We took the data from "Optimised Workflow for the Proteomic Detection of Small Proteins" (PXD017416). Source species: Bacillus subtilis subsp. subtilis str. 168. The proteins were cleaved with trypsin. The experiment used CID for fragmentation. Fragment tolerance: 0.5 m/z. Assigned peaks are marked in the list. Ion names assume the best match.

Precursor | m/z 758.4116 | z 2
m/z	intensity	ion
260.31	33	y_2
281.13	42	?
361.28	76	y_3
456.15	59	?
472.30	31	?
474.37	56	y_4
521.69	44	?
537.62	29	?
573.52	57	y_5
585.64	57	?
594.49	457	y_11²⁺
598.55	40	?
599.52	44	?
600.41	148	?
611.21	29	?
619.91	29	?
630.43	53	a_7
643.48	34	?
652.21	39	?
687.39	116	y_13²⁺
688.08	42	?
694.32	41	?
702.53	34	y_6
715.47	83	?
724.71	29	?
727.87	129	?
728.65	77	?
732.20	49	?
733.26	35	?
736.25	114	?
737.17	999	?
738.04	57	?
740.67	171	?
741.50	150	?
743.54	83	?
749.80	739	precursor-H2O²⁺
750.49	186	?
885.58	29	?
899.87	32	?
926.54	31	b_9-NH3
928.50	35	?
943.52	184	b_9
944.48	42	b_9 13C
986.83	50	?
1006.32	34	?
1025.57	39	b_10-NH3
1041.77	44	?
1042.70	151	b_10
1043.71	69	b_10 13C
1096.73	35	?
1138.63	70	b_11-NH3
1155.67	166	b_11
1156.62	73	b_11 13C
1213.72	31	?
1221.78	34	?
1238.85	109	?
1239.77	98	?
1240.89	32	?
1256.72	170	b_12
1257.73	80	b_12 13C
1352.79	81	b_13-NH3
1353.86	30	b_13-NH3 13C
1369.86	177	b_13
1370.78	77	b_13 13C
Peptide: (carb)-VADNSGAREVLTIK (0.90)
Molecular formula: C63H110N20O23
Calculated monoisotopic mass: 1514.8053 Da
Precursor error: +2.2 ppm
Share of listed intensity explained: 47%
Bonds covered: 8 of 13
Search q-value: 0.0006
From protein: Large ribosomal subunit protein uL14 (rplN, P12875)
Protein positions: 10-23